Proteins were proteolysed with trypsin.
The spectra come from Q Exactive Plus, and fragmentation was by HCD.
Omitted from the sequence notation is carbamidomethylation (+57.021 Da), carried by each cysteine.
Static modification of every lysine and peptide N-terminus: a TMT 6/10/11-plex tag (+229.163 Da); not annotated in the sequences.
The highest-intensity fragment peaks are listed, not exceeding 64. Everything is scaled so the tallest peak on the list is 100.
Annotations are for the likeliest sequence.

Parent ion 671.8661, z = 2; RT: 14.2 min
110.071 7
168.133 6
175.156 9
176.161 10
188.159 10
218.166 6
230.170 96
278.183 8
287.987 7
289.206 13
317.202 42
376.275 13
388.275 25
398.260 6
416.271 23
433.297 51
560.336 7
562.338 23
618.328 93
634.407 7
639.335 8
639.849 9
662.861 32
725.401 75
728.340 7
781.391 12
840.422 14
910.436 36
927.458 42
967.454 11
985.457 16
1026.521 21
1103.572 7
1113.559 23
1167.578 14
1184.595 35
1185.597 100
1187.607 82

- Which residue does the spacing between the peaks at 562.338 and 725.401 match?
  The residue matching the gap of 163.063 is tyrosine (Y), residue mass 163.063.

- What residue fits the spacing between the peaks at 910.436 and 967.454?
  The observed gap, 57.018, agrees with the residue mass of glycine (G), 57.021.

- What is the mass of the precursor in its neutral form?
  Taking the proton mass 1.00728 off the m/z and then multiplying by 2 gives 1341.718 Da.

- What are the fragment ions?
  y1 +K = 376.275; y2 +G = 433.297; y3 +E = 562.338; y4 +Y = 725.401; y5 +D = 840.422; y6 +S = 927.458; y7 +V = 1026.521; b1 +S = 317.202; b2 +V = 416.271; b4 +SD = 618.328; b5 +Y = 781.391; b6 +E = 910.436; b7 +G = 967.454; b2-H2O = 398.260; a1 = 289.206; a2 = 388.275; precursor-H2O^2+ = 662.861; whole tag = 230.170

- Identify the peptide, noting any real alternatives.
  SVSDYEGK
Est. probability: 0.99